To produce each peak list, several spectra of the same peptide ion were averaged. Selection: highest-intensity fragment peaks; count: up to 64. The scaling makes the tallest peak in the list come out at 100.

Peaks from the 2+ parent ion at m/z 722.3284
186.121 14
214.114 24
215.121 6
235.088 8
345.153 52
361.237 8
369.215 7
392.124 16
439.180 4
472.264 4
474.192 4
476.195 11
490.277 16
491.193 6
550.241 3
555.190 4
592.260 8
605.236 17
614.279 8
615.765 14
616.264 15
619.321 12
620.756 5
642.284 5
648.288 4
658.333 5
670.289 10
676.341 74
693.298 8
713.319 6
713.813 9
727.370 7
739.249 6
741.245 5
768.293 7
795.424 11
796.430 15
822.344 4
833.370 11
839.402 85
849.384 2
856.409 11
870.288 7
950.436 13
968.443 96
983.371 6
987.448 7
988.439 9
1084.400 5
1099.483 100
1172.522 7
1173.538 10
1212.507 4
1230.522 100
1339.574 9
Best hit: NVMMEYGEELTK [very high]
PTMs: none
Formula: C61H98N14O22S2
Monoisotopic mass: 1442.6422 Da
Intensity explained: 78%
Cleavages seen: 8 of 11
Residues whose order the peaks leave open: N1-V2, L10-K12
Peak assignments:
| m/z | ion |
|---|---|
| 1099.483 | y9 |
| 1230.522 | y10 |
| 968.443 | y8 |
| 839.402 | y7 |
| 676.341 | y6 |
| 345.153 | b3 |
| 214.114 | b2 |
| 605.236 | b5 |
| 490.277 | y4 |
| 392.124 | internal-MME |
| 616.264 | y10^2+i |
| 186.121 | a2 |
| 615.765 | y10^2 |
| 950.436 | y8-18 |
| 619.321 | y5 |
| 476.195 | b4 |
| 713.813 | p-17^2 |
| 361.237 | y3 |
| 768.293 | b6 |
| 713.319 | p-18^2 |
| 491.193 | internal-VMME |
| 215.121 | b2+i |
| 658.333 | y6-18 |
| 555.190 | internal-MMEY |
| 1212.507 | y10-18 |
| 472.264 | y4-18 |
| 550.241 | y9^2 |

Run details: The specimen is from Zea mays. Fragmentation by CID.